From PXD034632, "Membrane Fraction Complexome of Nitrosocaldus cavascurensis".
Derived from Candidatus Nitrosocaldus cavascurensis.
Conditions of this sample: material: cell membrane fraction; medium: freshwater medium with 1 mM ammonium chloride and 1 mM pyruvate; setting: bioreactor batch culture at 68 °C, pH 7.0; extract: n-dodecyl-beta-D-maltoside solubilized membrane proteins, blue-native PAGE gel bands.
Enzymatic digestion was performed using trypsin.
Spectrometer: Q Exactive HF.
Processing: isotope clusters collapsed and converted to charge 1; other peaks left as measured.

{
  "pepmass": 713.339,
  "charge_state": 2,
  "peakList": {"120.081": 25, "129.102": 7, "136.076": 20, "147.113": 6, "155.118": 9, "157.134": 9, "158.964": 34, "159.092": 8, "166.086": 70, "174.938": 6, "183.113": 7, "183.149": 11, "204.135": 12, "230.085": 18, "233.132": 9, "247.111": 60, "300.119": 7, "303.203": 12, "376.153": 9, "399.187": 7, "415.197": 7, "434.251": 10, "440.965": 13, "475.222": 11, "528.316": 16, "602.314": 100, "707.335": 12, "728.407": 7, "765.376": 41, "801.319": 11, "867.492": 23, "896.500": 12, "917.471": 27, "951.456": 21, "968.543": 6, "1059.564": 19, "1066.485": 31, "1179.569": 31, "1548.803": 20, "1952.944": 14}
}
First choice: VM(ox)IDWYPSDVGK 99%
PTMs: oxidation on M2 | Chemical formula: C65H96N14O20S | Calculated monoisotopic mass: 1424.6646 Da | Matched intensity: 51% | Cleavages seen: 8 of 11 | Measured neutral mass: 1424.663 Da | Order not shown by the fragments: V1-M2, P7-D9
Annotated peaks:
- 129.102: y1-H2O
- 136.076: imm. Y
- 147.113: y1
- 159.092: imm. W
- 183.113: b2-CH4SO
- 204.135: y2
- 247.111: b2
- 300.119: int. PSD
- 303.203: y3
- 376.153: int. M(ox)ID
- 399.187: int. PSDV
- 415.197: int. IDW
- 475.222: b4
- 602.314: y6
- 765.376: y7
- 951.456: y8
- 1066.485: y9
- 1179.569: y10